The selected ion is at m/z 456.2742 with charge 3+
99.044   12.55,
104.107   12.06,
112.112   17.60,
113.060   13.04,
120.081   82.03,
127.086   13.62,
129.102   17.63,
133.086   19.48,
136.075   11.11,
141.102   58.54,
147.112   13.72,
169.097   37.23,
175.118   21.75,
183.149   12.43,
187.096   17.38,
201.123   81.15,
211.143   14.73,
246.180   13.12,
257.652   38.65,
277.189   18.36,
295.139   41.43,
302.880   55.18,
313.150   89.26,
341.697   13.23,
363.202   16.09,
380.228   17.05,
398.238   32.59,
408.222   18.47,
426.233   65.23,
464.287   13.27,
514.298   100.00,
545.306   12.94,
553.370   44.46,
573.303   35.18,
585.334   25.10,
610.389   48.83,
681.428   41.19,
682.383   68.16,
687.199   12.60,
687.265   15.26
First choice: [+26.0157]-QGTIFLAGPPLVK
Conf.: 0.90
Mods: an acetaldehyde adduct on the N-terminus; Theoretical neutral mass: 1365.8020 Da; Share of listed intensity explained: 48%; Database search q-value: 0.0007; Taxon: Mus musculus; Observed mass: 1365.801 Da; Order not shown by the fragments: Q1-T3, P9-L11
Peak identities:
99.044   12.55 = ?,
104.107   12.06 = ?,
112.112   17.60 = ?,
113.060   13.04 = ?,
120.081   82.03 = immonium F,
127.086   13.62 = a1,
129.102   17.63 = y1-18,
133.086   19.48 = ?,
136.075   11.11 = ?,
141.102   58.54 = ?,
147.112   13.72 = y1,
169.097   37.23 = ?,
175.118   21.75 = ?,
183.149   12.43 = int PL-28,
187.096   17.38 = ?,
201.123   81.15 = ?,
211.143   14.73 = int PL,
246.180   13.12 = y2,
257.652   38.65 = ?,
277.189   18.36 = y5(2+),
295.139   41.43 = b3-18,
302.880   55.18 = ?,
313.150   89.26 = b3,
341.697   13.23 = ?,
363.202   16.09 = ?,
380.228   17.05 = ?,
398.238   32.59 = a4,
408.222   18.47 = b4-18,
426.233   65.23 = b4,
464.287   13.27 = ?,
514.298   100.00 = ?,
545.306   12.94 = a5,
553.370   44.46 = y5,
573.303   35.18 = b5,
585.334   25.10 = ?,
610.389   48.83 = y6,
681.428   41.19 = y7,
682.383   68.16 = ?,
687.199   12.60 = ?,
687.265   15.26 = ?

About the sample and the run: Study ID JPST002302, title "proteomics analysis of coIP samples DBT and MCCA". Taxonomy: Mus musculus. Sample conditions: treatment: anti-MCCA antibody pull-down. The proteins had been digested by trypsin. Instrument used: Q Exactive. Fragmentation used: HCD.